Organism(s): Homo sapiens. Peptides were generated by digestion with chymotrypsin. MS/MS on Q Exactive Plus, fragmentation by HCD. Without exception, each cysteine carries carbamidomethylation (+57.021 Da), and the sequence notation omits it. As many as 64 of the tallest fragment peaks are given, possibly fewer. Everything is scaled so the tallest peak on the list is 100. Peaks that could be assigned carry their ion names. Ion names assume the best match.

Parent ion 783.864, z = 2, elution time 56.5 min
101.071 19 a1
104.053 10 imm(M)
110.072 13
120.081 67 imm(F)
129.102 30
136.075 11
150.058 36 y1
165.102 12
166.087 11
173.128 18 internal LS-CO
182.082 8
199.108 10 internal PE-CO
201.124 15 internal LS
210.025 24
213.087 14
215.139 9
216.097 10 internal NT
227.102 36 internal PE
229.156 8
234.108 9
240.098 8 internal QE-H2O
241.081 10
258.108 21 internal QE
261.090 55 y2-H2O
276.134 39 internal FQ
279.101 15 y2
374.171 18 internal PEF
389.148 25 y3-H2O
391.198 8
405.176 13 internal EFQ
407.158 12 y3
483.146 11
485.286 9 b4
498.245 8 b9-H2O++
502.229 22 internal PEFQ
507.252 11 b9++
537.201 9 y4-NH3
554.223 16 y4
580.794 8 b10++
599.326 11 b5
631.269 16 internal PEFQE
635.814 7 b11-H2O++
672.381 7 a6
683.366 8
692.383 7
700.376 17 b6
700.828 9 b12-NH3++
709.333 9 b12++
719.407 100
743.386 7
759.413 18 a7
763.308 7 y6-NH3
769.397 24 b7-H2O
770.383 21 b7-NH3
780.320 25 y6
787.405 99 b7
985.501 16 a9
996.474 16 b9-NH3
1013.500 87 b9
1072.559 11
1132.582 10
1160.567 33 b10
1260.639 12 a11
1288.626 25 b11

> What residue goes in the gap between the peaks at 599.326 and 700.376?
Spacing 101.050 -> threonine (T), residue mass 101.048.

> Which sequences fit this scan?
QRLSNTSPEFQEM 99%

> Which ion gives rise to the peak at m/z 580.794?
m/z 580.794 represents b10++, namely the first 10 residues (QRLSNTSPEF), charge 2+.

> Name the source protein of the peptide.
Phosphatidylinositol-3-phosphatase SAC1 (SACM1L, Q9NTJ5), residues 144 to 156.

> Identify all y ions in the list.
y1, y2, y3, y4 and y6.